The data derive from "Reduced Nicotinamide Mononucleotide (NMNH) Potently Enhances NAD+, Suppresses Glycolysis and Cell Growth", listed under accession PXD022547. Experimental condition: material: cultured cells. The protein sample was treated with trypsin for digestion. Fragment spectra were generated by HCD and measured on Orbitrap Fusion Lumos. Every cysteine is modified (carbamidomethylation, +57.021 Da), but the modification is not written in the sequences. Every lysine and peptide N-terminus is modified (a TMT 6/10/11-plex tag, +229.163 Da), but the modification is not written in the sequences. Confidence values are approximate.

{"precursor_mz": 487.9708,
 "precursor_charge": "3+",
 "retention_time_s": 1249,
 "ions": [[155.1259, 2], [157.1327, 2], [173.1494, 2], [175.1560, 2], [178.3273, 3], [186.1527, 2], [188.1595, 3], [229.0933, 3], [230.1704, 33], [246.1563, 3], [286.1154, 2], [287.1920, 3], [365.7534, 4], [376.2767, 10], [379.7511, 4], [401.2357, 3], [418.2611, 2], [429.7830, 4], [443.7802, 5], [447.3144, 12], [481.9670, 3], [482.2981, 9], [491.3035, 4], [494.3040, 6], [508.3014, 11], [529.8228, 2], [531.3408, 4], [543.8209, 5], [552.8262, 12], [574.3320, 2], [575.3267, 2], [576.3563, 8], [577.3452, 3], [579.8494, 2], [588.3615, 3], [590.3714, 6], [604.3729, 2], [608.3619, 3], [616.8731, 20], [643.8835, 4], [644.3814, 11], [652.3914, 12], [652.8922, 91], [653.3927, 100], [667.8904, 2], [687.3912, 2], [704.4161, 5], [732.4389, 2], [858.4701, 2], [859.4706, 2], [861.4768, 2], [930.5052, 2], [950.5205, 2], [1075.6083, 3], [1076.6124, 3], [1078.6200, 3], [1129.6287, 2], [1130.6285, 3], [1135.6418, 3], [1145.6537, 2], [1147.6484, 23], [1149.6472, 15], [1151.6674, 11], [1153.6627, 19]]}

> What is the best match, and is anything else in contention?
GNKQEAK (0.99)

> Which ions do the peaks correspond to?
230.1704: cleaved tag
447.3144: y_2
508.3014: b_5^2
376.2767: y_1
482.2981: precursor-NH3^3
576.3563: y_3
704.4161: y_4
543.8209: b_6^2
443.7802: b_4^2
531.3408: y_5^2
379.7511: b_3^2
588.3615: y_6^2
401.2357: b_2
287.1920: b_1
481.9670: precursor-H2O^3
579.8494: y_6-NH3^2
687.3912: y_4-NH3

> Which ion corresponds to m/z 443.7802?
The annotation at m/z 443.7802 is b_4^2, which stands for the first 4 residues (GNKQ), charge 2+.

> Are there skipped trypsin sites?
n = 1; after K3.

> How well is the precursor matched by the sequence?
We calculate m/z 487.9713, so the error is -1.0 ppm.